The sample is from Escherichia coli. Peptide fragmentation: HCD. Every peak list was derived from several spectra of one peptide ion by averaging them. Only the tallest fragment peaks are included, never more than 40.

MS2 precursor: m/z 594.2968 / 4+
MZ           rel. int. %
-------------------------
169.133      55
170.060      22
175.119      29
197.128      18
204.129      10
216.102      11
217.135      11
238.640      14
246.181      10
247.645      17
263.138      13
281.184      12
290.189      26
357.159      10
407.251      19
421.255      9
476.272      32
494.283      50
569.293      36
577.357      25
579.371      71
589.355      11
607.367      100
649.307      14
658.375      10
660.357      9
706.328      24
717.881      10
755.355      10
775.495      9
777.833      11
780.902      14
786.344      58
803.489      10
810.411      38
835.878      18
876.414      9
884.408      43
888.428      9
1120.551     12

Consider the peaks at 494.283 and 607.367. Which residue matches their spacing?
The interval measures 113.084 and matches leucine or isoleucine (L/I), residue mass 113.084.

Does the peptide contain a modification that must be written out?
Modified: yes (carbamidomethylation on C8 and carbamidomethylation on C10).

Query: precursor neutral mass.
Using (m/z − 1.00728) × 4, the mass is 2373.158 Da.

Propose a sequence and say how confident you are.
- RLHSIPVC[+57.0215]NC[+57.0215]PFNSDRVFR (99%)

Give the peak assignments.
* 169.133 = int. PV-CO
* 175.119 = y_1
* 197.128 = int. PV
* 204.129 = b_3++
* 238.640 = b_4-H2O++
* 247.645 = b_4++
* 357.159 = int. PVC[+57.0215]
* 407.251 = b_3
* 421.255 = y_3
* 476.272 = b_4-H2O
* 494.283 = b_4
* 569.293 = y_9++
* 577.357 = y_4
* 579.371 = a_5
* 589.355 = b_5-H2O
* 607.367 = b_5
* 649.307 = y_10++
* 706.328 = y_11++
* 775.495 = a_7
* 777.833 = y_12-NH3++
* 786.344 = y_12++
* 803.489 = b_7
* 835.878 = y_13++
* 884.408 = y_14++
* 1120.551 = y_9-NH3

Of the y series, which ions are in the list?
y1, y3, y4, y9, y10, y11, y12, y13 and y14.